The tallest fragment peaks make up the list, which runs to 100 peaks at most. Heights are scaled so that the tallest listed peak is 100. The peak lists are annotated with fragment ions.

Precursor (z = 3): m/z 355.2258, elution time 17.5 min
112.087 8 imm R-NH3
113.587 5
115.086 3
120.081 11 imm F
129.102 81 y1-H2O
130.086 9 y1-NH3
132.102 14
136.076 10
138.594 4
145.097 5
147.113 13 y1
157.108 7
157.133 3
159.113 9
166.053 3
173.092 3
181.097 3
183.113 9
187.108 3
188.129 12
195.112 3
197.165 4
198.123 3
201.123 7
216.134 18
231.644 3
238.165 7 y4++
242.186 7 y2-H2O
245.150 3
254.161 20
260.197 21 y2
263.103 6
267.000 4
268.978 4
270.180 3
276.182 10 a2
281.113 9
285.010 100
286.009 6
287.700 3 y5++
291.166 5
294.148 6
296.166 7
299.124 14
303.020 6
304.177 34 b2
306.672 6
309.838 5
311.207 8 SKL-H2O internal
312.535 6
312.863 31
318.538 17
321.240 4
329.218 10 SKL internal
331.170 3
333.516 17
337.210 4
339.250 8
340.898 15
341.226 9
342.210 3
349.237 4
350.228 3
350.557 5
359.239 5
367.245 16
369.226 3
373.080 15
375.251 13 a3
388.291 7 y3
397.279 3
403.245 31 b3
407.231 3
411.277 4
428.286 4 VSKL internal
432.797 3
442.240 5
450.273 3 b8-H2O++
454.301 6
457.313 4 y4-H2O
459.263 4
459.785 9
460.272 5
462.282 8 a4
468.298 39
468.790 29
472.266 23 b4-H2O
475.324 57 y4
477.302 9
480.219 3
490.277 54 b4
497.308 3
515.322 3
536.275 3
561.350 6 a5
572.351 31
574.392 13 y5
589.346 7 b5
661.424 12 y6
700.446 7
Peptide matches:
#1 RFVSVSKLK (99%)
Modifications: none
Error: +0.6 ppm
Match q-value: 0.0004
Protein match: Protein YIF1A (YIF1A, O95070)
Residues: 84-92
Taxon: Homo sapiens
Residues whose order the peaks leave open: R1-F2

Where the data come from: Sample origin: Homo sapiens. Sample details: strain: LP-1; material: cell line MHC class I immunopeptides; extract: 50% acetonitrile C18 elution. Enzyme: none (no digestion step). Note that the data were acquired on Q Exactive with HCD fragmentation.